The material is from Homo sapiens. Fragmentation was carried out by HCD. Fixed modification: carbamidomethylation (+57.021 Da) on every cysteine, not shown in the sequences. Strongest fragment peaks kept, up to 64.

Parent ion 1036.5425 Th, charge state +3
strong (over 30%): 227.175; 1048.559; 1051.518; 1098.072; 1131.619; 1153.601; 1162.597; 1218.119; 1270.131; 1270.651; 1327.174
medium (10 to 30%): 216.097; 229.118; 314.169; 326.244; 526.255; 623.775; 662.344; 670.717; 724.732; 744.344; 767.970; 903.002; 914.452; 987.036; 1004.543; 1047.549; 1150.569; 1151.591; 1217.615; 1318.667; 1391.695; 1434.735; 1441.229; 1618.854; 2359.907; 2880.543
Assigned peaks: y7 (744.344), y9 +GL (914.452), y10 +H (1051.518), y10^2+ (526.255), y11 +V (1150.569), y14 +GNI (1434.735), y16 +AL (1618.854), y21^2+ (1047.549), y22^2+ +T (1098.072), y23^2+ +Q[+0.9840] (1162.597), y25^2+ +SQ (1270.131), y26^2+ +N (1327.174), y27^2+ +E (1391.695), y28^2+ +V (1441.229), b2 +LL (227.175), b3 +V (326.244), y23-H2O^2+ (1153.601), y24-NH3^2+ (1218.119), y26-NH3^2+ (1318.667), b24-NH3^2+ (1217.615), internal SQ (216.097), internal VE (229.118)
Best hit: LLVENSQQ[+0.9840]TSGFALALGNIVHGLSVCGHGK 0.50; alternatively LLVENSQQTSGFALALGNIVHGLSVCGHGK at M+1 0.35
Protein: Focadhesin (FOCAD, Q5VW36)
Organism: Homo sapiens
Neutral mass: 3106.606 Da